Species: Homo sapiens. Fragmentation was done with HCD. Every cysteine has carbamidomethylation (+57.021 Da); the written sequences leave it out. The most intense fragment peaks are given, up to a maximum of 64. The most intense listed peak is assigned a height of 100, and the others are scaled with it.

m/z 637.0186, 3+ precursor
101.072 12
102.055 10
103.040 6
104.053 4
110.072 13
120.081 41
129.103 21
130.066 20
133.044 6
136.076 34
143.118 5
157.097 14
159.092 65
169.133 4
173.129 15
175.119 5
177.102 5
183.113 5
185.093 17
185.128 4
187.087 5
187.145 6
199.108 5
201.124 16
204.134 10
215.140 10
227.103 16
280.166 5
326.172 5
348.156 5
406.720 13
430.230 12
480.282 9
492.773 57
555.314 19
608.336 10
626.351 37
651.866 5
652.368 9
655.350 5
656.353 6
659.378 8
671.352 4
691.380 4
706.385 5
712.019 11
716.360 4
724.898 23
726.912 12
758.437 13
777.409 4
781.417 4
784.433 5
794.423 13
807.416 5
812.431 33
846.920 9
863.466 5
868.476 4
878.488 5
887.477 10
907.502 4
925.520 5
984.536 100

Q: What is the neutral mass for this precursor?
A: The m/z less the proton mass (1.00728), all multiplied by 3, is 1908.034 Da.

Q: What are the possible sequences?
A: PSLTVQWLPEVTKPEGK (firm)

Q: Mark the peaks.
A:
y2	204.134
y4	430.230
y6	659.378
y7	758.437
y8	887.477
y9	984.536
y9++	492.773
y12++	706.385
b2	185.093
b6	626.351
b7	812.431
b8	925.520
y1-H2O	129.103
b3-H2O	280.166
b5-H2O	480.282
b6-H2O	608.336
b7-H2O	794.423
b8-H2O	907.502
a2	157.097
a7	784.433
int. SL-CO	173.129
int. SL-H2O	183.113
int. LT-CO	187.145
int. PE-CO	199.108
int. SL	201.124
int. LT	215.140
int. PE	227.103
int. PEV	326.172
int. PEVTK	555.314
int. PEVTKP	652.368
imm(Q)	101.072
imm(E)	102.055
imm(W)	159.092

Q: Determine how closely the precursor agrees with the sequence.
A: The calculated m/z is 637.0192, so the error is -0.9 ppm.

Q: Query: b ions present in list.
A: b2, b6, b7 and b8.

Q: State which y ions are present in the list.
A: y2, y4, y6, y7, y8, y9 and y12.